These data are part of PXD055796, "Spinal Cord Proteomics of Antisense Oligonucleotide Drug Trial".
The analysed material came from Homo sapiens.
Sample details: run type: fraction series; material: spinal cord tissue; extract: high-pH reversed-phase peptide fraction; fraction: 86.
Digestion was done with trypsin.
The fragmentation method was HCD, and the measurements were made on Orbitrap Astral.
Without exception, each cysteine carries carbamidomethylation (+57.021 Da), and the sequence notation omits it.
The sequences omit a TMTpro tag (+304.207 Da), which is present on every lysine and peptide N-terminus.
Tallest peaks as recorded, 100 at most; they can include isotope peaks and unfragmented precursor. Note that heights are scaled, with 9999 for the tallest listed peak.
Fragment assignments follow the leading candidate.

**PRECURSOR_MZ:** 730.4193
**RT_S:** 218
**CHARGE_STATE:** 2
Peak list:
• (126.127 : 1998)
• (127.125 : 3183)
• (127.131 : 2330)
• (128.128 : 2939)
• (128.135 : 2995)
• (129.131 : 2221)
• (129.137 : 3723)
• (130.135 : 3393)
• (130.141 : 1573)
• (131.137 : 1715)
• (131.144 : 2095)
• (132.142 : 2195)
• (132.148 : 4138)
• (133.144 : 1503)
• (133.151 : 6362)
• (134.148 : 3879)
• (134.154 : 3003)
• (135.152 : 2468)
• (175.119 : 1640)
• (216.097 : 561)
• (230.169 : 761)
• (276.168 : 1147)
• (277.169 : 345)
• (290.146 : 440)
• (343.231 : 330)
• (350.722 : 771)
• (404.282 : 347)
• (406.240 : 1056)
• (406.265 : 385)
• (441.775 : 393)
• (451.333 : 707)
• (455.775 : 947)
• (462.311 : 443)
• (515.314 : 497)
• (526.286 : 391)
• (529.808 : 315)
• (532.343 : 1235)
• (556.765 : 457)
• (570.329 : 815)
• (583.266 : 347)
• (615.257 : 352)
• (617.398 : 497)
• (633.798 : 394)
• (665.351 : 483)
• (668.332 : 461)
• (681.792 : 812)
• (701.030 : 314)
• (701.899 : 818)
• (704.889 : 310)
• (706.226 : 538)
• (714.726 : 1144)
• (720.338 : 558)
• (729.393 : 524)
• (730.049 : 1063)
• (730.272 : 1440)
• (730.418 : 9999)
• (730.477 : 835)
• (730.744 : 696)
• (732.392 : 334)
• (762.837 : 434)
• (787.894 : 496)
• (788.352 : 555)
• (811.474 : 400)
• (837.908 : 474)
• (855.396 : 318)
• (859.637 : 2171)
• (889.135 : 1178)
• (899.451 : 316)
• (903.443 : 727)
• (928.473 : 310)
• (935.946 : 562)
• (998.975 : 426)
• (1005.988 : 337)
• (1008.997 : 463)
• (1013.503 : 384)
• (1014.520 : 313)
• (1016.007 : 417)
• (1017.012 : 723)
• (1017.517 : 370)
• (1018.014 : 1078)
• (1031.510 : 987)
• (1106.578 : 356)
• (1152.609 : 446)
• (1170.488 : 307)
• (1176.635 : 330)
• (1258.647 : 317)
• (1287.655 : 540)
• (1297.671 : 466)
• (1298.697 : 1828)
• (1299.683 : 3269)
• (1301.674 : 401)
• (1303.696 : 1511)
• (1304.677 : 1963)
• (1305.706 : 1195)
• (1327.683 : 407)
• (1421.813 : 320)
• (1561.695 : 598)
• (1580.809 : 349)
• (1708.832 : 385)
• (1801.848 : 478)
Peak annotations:
175.119 y1 +R
290.146 y2 +D
570.329 b2 +QH
811.474 b4 +IQ
406.240 b4++
455.775 b5++ +V
730.418 precursor++
126.127 tag reporter
127.125 tag reporter
127.131 tag reporter
128.128 tag reporter
128.135 tag reporter
129.131 tag reporter
129.137 tag reporter
130.135 tag reporter
130.141 tag reporter
131.137 tag reporter
131.144 tag reporter
132.142 tag reporter
132.148 tag reporter
133.144 tag reporter
133.151 tag reporter
134.148 tag reporter
134.154 tag reporter
135.152 tag reporter
Top candidate: QHIQVFIDR (fairly high)
PTMs: only the fixed ones; Formula: C60[13C]7H107N17[15N]2O17; Theoretical neutral mass: 1458.8268 Da; Share of listed intensity explained: 58%; Bonds covered: 5 of 8; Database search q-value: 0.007; Species: Homo sapiens; Order not shown by the fragments: Q1-H2, I3-Q4, F6-I7